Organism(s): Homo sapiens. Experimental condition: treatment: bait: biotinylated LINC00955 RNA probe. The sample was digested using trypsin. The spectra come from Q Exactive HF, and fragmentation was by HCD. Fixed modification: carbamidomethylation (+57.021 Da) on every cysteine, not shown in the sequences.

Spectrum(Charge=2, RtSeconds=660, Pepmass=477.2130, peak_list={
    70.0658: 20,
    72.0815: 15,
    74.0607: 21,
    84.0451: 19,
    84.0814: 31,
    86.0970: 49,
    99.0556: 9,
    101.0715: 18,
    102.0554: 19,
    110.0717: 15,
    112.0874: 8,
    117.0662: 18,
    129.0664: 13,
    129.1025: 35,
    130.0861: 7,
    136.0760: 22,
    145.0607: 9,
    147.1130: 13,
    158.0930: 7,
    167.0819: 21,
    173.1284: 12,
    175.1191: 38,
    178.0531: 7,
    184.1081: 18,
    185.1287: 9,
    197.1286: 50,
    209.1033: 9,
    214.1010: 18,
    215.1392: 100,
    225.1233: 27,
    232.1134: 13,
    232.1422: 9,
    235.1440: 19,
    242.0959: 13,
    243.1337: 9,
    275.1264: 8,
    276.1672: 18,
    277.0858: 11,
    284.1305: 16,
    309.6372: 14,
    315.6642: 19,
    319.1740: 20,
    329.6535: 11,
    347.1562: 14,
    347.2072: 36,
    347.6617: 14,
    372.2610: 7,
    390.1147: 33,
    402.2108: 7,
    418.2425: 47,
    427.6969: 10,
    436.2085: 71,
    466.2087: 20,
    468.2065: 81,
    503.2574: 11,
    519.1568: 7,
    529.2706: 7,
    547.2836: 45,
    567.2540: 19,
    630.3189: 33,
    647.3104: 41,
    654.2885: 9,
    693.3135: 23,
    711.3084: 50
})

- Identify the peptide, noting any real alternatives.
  {"QMM[Oxidation]EAATR": "98%"}

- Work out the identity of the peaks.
  74.0607 -> immonium T | 84.0451 -> immonium E-H2O | 101.0715 -> a1 | 102.0554 -> immonium E | 112.0874 -> immonium R-NH3 | 158.0930 -> y1-NH3 | 175.1191 -> y1 | 232.1134 -> a2 | 242.0959 -> b2-H2O | 276.1672 -> y2 | 315.6642 -> y6-CH4SO++ | 347.2072 -> y3 | 347.6617 -> y6++ | 390.1147 -> b3-NH3 | 418.2425 -> y4 | 468.2065 -> precursor-H2O++ | 519.1568 -> b4-NH3 | 529.2706 -> y5-H2O | 547.2836 -> y5 | 630.3189 -> y6-CH4SO

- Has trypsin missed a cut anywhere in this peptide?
  None.

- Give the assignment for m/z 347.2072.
  At m/z 347.2072 the ion is y3, which denotes the last 3 residues (ATR), charge 1+.

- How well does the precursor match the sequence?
  Since the calculated m/z is 477.2126, the error works out to +0.8 ppm.